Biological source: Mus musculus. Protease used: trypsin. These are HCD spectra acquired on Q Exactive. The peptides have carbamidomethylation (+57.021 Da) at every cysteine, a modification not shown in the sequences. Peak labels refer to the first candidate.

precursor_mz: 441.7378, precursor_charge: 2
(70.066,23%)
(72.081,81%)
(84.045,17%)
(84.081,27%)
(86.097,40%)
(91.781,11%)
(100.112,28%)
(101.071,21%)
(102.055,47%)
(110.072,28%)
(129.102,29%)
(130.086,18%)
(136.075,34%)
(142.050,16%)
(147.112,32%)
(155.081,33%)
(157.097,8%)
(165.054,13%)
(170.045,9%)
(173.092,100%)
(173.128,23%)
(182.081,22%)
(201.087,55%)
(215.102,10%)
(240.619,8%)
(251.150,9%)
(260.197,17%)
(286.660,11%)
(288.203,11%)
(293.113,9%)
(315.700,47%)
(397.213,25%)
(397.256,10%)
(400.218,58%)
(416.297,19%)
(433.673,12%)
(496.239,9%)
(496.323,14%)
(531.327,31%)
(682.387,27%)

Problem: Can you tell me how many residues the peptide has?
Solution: Number of residues: 8.

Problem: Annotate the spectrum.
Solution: 72.08 -> imm(V), 84.05 -> imm(E-H2O), 84.08 -> imm(K-NH3), 86.10 -> imm(L/I), 102.06 -> imm(E), 110.07 -> imm(H), 129.10 -> y1-H2O, 130.09 -> y1-NH3, 147.11 -> y1, 173.09 -> a2, 201.09 -> b2, 215.10 -> int DV, 251.15 -> int HL, 260.20 -> y2, 397.21 -> y7-H2O²⁺, 397.26 -> y3, 496.32 -> y4, 682.39 -> y6

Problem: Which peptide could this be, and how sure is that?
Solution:
1. AEADVHLK [99%]

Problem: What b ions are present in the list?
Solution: b2.

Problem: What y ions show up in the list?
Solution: y1, y2, y3, y4 and y6.

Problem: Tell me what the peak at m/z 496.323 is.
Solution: m/z 496.323 represents y4, namely the last 4 residues (VHLK), charge 1+.

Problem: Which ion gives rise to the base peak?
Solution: That peak, m/z 173.092, is a2: the first 2 residues (AE), charge 1+, minus CO.